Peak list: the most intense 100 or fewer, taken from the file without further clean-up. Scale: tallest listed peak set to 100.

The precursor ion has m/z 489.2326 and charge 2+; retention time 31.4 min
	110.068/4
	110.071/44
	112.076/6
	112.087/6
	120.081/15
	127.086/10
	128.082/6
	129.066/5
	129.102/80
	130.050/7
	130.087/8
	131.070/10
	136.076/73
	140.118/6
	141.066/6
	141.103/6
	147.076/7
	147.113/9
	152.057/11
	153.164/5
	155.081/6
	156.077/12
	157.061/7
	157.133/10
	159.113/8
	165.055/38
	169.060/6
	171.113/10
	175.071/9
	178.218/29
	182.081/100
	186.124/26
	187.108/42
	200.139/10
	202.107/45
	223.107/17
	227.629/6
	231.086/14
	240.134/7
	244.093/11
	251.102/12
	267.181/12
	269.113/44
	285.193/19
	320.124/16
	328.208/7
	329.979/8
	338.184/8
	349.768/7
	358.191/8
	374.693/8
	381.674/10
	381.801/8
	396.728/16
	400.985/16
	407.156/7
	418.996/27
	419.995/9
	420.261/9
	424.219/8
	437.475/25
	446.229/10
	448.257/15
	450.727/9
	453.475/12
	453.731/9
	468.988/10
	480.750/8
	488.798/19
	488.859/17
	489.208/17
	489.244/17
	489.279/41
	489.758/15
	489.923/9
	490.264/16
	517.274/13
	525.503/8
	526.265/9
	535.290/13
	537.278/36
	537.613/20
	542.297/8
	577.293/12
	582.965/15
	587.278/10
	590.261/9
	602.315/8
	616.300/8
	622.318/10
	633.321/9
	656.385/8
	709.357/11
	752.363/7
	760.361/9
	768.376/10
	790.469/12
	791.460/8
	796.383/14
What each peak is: y1 = 182.08, y2 = 269.11, b2 = 186.12, b3 = 285.19, b4 = 448.26, b5 = 535.29, b6 = 622.32, b7 = 709.36, b8 = 796.38, y2-18 = 251.10, b3-18 = 267.18, b5-18 = 517.27, a4 = 420.26, imm Y = 136.08
Top hit: GKVYSSSSY
Probability: 99%
Elemental formula: C43H64N10O16 | Precursor error: +0.5 ppm | Bonds covered: 7 of 8 | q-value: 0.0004 | Observed mass: 976.451 Da | Residues whose order the peaks leave open: G1-K2

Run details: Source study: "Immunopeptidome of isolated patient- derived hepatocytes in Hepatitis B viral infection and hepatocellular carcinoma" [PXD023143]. Sample species: Homo sapiens. Experimental condition: extract: HLA-I bound peptides (immunoprecipitation). Peptides analyzed as is, no protease digest. Spectra were acquired by HCD fragmentation; the instrument was Orbitrap Fusion Lumos.